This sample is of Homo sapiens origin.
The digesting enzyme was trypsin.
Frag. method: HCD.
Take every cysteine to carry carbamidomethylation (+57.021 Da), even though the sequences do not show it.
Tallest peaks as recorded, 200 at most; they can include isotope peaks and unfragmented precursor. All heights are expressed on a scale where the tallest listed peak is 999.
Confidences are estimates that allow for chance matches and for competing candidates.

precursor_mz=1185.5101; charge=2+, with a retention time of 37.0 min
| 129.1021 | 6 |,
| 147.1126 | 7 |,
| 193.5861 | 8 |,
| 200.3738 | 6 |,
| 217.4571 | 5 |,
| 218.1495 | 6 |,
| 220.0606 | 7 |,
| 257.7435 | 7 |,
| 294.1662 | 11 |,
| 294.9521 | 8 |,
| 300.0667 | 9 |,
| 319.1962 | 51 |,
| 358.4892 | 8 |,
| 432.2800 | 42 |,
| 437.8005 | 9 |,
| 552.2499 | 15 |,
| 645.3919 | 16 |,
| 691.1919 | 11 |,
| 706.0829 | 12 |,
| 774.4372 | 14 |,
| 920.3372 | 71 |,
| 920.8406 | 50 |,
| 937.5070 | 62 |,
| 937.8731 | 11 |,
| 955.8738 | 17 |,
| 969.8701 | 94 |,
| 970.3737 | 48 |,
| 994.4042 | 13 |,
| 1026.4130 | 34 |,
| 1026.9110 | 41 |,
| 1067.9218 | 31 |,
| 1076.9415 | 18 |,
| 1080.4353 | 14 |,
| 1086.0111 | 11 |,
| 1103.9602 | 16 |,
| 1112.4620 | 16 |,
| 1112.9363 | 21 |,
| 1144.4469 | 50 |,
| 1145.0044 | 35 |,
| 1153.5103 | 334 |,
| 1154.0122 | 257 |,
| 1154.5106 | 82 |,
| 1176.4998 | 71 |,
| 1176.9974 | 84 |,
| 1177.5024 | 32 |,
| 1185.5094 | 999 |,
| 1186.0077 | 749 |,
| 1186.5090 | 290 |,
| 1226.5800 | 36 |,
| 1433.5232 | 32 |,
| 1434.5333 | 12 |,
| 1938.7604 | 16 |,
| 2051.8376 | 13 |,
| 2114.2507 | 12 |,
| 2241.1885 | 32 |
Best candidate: HREEM[+15.9949]SNEDSSDYENVLTAK
ID confidence: 99%
Mods: oxidation on M5
Elemental formula: C95H148N28O41S
Precursor mass error: -0.9 ppm
Share of listed intensity explained: 94%
Backbone bonds with an ion: 11 of 19
Neutral mass: 2369.006 Da
Stretches of unproven order: H1-R2, M5-D9, S10-D12
Peak identities: 147.11 -> y1 +K, 218.15 -> y2 +A, 319.20 -> y3 +T, 432.28 -> y4 +L, 645.39 -> y6 +NV, 774.44 -> y7 +E, 937.51 -> y8 +Y, 1226.58 -> y11 +SSD, 294.17 -> b2 +HR, 552.25 -> b4 +EE, 1144.45 -> b9, 1433.52 -> b12 +SSD, 920.34 -> b15²⁺ +YEN, 1938.76 -> b16 +V, 969.87 -> b16²⁺, 2051.84 -> b17 +L, 1026.41 -> b17²⁺, 1076.94 -> b18²⁺ +T, 1112.46 -> b19²⁺ +A, 129.10 -> y1-H2O, 1080.44 -> b9-CH4SO, 1067.92 -> b18-H2O²⁺, 1103.96 -> b19-NH3²⁺, 1153.51 -> prec-CH4SO²⁺, 1176.50 -> prec-H2O²⁺, 1185.51 -> prec²⁺, 920.84 -> b15²⁺ iso1, 970.37 -> b16²⁺ iso1, 1026.91 -> b17²⁺ iso1, 1154.01 -> prec-CH4SO²⁺ iso1, 1154.51 -> prec-CH4SO²⁺ iso2, 1177.00 -> prec-H2O²⁺ iso1, 1177.50 -> prec-H2O²⁺ iso2, 1186.01 -> prec²⁺ iso1, 1186.51 -> prec²⁺ iso2, 1434.53 -> b12 iso1